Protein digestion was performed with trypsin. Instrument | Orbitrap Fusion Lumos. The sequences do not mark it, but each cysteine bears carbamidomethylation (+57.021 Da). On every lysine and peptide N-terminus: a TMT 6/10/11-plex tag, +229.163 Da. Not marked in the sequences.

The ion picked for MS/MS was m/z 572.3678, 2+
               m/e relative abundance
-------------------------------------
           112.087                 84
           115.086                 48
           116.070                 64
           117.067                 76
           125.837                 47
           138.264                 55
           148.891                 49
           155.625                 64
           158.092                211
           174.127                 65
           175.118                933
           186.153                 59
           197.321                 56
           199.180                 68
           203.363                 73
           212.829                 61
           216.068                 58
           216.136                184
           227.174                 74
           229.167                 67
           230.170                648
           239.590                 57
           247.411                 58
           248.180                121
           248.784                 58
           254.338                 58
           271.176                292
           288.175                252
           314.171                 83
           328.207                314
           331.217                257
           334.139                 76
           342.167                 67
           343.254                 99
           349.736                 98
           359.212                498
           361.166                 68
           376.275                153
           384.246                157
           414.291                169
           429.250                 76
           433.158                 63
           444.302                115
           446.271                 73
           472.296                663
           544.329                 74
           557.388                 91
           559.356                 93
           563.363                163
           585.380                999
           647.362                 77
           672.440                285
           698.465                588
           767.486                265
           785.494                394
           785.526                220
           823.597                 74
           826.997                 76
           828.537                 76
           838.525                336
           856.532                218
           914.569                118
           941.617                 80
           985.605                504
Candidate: EIIISALR (0.99)
Molecular formula: C49[13C]4H95N12[15N]O14
Monoisotopic mass: 1142.7226 Da
Intensity explained: 68%
Bond coverage: 7 of 7
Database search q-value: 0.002
Precursor neutral mass: 1142.721 Da
Order not fixed by the main ion series: none
Identified fragments:
| m/z | ion |
|---|---|
| 112.09 | imm(R-NH3) |
| 158.09 | y1-NH3 |
| 175.12 | y1 |
| 199.18 | internal II-CO |
| 227.17 | internal II |
| 230.17 | cleaved tag |
| 271.18 | y2-NH3 |
| 328.21 | y6-NH3++ |
| 331.22 | a1 |
| 359.21 | b1 |
| 444.30 | a2 |
| 446.27 | y4 |
| 472.30 | b2 |
| 557.39 | a3 |
| 559.36 | y5 |
| 563.36 | p-H2O++ |
| 585.38 | b3 |
| 672.44 | y6 |
| 698.47 | b4 |
| 767.49 | b5-H2O |
| 785.49 | b5 |
| 785.53 | y7 |
| 828.54 | a6 |
| 838.53 | b6-H2O |
| 856.53 | b6 |